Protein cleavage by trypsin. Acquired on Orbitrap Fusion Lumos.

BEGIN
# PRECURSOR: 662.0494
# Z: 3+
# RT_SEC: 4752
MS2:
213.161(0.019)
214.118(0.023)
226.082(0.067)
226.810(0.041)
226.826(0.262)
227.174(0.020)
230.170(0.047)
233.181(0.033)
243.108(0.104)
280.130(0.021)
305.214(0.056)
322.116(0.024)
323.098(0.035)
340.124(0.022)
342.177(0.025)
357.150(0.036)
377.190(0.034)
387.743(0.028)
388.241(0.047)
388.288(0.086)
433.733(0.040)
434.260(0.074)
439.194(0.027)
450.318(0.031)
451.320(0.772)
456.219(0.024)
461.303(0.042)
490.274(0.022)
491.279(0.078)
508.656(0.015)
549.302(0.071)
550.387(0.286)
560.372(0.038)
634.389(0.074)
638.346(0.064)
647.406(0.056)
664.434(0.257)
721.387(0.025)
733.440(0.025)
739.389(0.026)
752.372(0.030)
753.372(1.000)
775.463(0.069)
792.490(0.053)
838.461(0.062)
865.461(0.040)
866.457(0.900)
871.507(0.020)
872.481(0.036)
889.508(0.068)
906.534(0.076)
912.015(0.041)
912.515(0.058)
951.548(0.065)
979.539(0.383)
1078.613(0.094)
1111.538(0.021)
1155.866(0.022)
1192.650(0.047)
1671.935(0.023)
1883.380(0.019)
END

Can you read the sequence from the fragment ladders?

The precursor's neutral mass is 1983.126 Da, given m/z 662.0494 and charge 3+.

y ladder, read from the C-terminal end, beginning with water plus a proton (19.018):
y1 451.320: +432.302 = K(+304.21)
y2 550.387: +99.067 = V
y3 664.434: +114.047 = N
y4 792.490: +128.056 = Q
y5 906.534: +114.044 = N
Spacing between the final y ion and MH+: 1077.60 = an open gap

b ions, from the N-terminus, starting at a proton (1.007):
b1 434.260: +433.253 = E with the terminal +304.21
b2 491.279: +57.019 = G
b3 638.346: +147.067 = F
b4 753.372: +115.026 = D
b5 866.457: +113.085 = L/I
b6 979.539: +113.082 = L/I
b7 1078.613: +99.074 = V
b8 1192.650: +114.037 = N

Spectrum assigned to (+304.21)-EGFDLLVNQNVK(+304.21) (calc. 1983.129 Da). The steps do not tell L from I, so the letters chosen there are not shown by the ladders.

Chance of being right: 99%
Peaks accounted for:
- y1, 451.320
- y2, 550.387
- y3, 664.434
- y4, 792.490
- y5, 906.534
- b1, 434.260
- b2, 491.279
- b3, 638.346
- b4, 753.372
- b5, 866.457
- b6, 979.539
- b7, 1078.613
- b8, 1192.650
- y3-NH3, 647.406
- y4-NH3, 775.463
- y4-NH3(2+), 388.241
- y5-NH3, 889.508
- a5, 838.461
- a6, 951.548
- LV internal, 213.161
- VN internal, 214.118
- LL internal, 227.174
- NQ internal, 243.108
- VNQ internal, 342.177
- NQN internal, 357.150
- VNQN internal, 456.219
- tag ion, 305.214